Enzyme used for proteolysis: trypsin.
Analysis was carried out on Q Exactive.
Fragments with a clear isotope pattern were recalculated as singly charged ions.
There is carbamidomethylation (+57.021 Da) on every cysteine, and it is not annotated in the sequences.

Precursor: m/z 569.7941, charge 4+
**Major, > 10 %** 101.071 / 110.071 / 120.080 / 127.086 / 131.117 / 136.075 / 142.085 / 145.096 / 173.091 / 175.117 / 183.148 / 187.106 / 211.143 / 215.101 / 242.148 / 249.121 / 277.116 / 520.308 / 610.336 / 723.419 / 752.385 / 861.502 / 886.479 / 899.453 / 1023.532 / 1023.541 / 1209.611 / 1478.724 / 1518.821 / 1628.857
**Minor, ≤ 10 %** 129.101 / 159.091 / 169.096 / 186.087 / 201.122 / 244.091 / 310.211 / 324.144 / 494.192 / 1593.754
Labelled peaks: 175.12 y1 | 610.34 y5 | 723.42 y6 | 886.48 y7 | 1023.54 y8 | 1209.61 y9 | 1518.82 y12 | 215.10 b2 | 187.11 a2 | 145.10 int(TA-CO) | 173.09 int(TA) | 183.15 int(PL-CO) | 186.09 int(AN) | 201.12 int(VT) | 211.14 int(PL) | 242.15 int(IQ) | 244.09 int(NE) | 310.21 int(PLV) | 324.14 int(WH) | 101.07 immonium Q | 110.07 immonium H | 136.08 immonium Y | 159.09 immonium W
Assignment: DVTANEQPLVWHYIGHIQR [0.90]
Mods: none
Molecular formula: C103H154N30O29
Precursor error: -1.1 ppm
Observed mass: 2275.147 Da
Order not shown by the fragments: D1-V2, T3-Q7, P8-V10, G15-Q18